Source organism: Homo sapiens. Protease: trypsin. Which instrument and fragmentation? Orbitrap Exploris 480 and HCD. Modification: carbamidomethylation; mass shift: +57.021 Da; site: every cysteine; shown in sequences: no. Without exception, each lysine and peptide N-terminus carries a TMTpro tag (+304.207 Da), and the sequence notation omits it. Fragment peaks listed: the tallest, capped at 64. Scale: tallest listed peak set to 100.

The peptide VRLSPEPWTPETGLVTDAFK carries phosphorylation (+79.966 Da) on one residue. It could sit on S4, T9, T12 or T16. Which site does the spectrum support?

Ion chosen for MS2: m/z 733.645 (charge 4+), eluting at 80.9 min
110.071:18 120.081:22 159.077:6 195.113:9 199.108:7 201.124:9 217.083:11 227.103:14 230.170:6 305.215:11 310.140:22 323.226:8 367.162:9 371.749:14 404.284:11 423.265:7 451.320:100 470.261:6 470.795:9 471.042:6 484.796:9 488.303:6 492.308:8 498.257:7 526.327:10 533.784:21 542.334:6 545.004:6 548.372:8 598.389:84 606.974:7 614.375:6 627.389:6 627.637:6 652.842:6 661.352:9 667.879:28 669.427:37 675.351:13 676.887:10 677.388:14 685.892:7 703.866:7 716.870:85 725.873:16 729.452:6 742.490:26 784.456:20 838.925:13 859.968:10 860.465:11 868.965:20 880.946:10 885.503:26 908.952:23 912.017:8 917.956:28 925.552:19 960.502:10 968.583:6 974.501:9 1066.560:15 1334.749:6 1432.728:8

Agreement with b6++ at 533.784, b8++ at 675.351 and b6 at 1066.560 is found for S4 but not for T9. The ion evidence from b6++ at 533.784, b9++ at 725.873 and b6 at 1066.560 matches a modified S4 and not a modification on T12. S4 fits b6++ at 533.784, y5 at 885.503 and b13++ at 917.956; the alternative, T16, fails to. The modified site is S4, giving VRLS(+79.97)PEPWTPETGLVTDAFK.

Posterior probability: 99%
Assigned peaks: y1 451.320, b9-H2O++ 716.870, y2 598.389, y3 669.427, b13++ 917.956, b4-H3PO4 742.490, y5 885.503, b13-H2O++ 908.952, imm(F) 120.081, b6++ 533.784, y4 784.456, b13-H3PO4++ 868.965, b9++ 725.873, b6 1066.560, b4-H3PO4++ 371.749, internal PE 227.103, b9-H3PO4++ 13C 677.388, b11++ 838.925, b8++ 675.351, internal TD 217.083, cleaved tag 305.215, b1 404.284, b9-H3PO4++ 676.887, internal VT 201.124, b14++ 974.501, b6-H3PO4++ 484.796, b9-H2O 1432.728, internal PETGL 498.257, internal TP 199.108, b6-H3PO4 968.583, internal TG 159.077